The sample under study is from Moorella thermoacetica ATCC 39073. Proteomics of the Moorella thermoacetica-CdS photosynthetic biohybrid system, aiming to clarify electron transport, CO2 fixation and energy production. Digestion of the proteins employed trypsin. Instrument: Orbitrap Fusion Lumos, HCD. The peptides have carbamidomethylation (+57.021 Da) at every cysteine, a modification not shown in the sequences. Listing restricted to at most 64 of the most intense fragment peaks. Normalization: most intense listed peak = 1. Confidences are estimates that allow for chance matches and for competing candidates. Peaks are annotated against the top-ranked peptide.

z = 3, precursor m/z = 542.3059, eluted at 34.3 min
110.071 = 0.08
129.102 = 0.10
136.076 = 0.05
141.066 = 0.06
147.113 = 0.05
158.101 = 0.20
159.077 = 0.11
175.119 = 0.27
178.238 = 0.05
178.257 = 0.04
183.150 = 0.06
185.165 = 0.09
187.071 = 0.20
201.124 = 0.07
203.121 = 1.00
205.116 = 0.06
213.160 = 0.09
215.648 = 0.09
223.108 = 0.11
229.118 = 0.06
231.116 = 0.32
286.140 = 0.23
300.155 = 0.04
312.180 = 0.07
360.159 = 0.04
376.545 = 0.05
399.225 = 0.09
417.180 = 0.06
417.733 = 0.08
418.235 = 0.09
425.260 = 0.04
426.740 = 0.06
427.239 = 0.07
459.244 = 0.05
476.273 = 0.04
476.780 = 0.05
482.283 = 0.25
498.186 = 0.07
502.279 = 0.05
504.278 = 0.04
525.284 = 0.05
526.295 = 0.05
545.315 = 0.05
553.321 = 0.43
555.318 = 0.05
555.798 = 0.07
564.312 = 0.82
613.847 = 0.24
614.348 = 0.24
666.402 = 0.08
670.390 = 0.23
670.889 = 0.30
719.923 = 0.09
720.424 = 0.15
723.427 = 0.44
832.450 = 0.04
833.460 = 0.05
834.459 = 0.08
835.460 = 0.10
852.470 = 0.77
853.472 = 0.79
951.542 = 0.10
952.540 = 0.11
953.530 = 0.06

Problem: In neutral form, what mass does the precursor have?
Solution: 1623.896 Da [(m/z − 1.00728) × 3].

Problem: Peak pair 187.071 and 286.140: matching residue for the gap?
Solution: The two peaks differ by 99.069; this matches valine (V), residue mass 99.068.

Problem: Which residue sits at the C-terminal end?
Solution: Arginine [R].

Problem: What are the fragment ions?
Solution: 175.119 is y1 +R, 215.648 is y3^2 +VR, 545.315 is y4 +D, 459.244 is y7^2 +KED, 564.312 is y9^2 +PL, 613.847 is y10^2 +V, 670.390 is y11^2 +L, 719.923 is y12^2 +V, 187.071 is b2 +GE, 286.140 is b3 +V, 399.225 is b4 +L, 555.798 is y9-NH3^2, 159.077 is a2, 614.348 is y10^2 iso1, 670.889 is y11^2 iso1, 720.424 is y12^2 iso1

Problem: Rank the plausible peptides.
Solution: GEVLVPLKEDDVRR (0.99)

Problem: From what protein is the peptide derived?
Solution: 5-oxoprolinase (ATP-hydrolyzing) (Moth_1967, Q2RH24), residues 126 to 139; the same sequence is also encoded elsewhere (other genes: 1).